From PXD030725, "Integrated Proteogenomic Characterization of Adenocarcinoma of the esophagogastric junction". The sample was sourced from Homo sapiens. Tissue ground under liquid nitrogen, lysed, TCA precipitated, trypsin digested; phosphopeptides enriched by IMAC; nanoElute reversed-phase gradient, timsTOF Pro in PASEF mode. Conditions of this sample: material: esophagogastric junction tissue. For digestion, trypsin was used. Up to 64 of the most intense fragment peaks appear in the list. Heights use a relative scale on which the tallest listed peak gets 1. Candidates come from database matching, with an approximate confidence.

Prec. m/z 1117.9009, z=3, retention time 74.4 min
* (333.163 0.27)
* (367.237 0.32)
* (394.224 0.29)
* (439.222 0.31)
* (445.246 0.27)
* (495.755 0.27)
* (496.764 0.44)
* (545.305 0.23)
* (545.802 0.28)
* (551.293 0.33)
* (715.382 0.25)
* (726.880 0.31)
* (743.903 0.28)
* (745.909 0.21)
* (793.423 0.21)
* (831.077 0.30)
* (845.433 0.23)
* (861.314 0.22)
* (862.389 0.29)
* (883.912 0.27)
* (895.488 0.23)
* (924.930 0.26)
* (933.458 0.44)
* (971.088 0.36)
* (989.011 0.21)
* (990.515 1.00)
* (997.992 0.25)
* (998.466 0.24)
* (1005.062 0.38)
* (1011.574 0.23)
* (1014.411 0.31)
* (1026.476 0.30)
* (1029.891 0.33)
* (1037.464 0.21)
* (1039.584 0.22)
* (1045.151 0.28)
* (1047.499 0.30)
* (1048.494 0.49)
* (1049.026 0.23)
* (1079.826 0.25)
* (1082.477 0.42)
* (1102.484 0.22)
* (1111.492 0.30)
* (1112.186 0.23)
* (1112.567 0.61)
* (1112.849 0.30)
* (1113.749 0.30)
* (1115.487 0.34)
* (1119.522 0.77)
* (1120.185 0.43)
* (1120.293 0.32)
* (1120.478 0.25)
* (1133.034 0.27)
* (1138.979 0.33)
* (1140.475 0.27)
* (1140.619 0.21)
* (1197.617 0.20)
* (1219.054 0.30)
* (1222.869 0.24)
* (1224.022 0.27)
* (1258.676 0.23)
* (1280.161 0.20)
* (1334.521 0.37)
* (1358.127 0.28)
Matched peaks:
* 990.515 = y9
* 495.755 = y9²⁺
* 545.305 = y10²⁺ +V
* 743.903 = y14²⁺
* 793.423 = y15²⁺ +V
* 1120.478 = b11-H2O
* 545.802 = y10²⁺ 13C
Leading candidate: VYC[Carbamidomethyl]ISDGGQSAVSESLLVQTPAVPPGPC[Carbamidomethyl]LPPR
Reliability: 0.60
Other contenders: M[Oxidation]AEDRPQQPQLDMPLVLDQGLTRQMRLR - 0.05; another sequence or form - 0.35
Observed mass: 3350.681 Da